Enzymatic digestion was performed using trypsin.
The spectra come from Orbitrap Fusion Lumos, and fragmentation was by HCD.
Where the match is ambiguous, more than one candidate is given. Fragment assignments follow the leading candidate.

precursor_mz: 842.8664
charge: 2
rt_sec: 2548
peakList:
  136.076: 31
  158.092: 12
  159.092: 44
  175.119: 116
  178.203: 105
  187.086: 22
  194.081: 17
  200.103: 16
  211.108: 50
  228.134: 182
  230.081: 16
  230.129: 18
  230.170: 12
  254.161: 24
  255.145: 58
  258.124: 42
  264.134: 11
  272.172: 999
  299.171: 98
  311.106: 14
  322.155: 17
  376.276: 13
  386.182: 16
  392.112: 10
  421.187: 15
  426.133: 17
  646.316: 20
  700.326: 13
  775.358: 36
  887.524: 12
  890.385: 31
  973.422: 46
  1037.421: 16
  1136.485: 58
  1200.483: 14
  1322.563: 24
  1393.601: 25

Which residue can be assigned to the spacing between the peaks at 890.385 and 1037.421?
Between the peaks lies a gap of 147.036, matching methionine (M) with oxidation, for which the residue mass is 147.035.

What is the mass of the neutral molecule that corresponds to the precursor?
In daltons, 1683.718, from (m/z − 1.00728) × 2.

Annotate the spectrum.
175.119: y1 +R
272.172: y2 +P
646.316: y6
775.358: y7 +E
890.385: y8 +D
1037.421: y9 +M[+15.9949]
1200.483: y10 +Y
228.134: b2 +VQ
299.171: b3 +A
158.092: y1-NH3
254.161: y2-H2O
255.145: y2-NH3
973.422: y9-CH4SO
1136.485: y10-CH4SO
1322.563: y11-CH4SO
1393.601: y12-CH4SO
211.108: b2-NH3
200.103: int. QA
230.129: int. AW-CO
258.124: int. AW
311.106: int. YM[+15.9949]
386.182: int. QAW
392.112: int. M[+15.9949]DE
421.187: int. AWY
426.133: int. YM[+15.9949]D
136.076: imm(Y)
159.092: imm(W)

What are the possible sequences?
VQAWYM[+15.9949]DESTADPR (99%)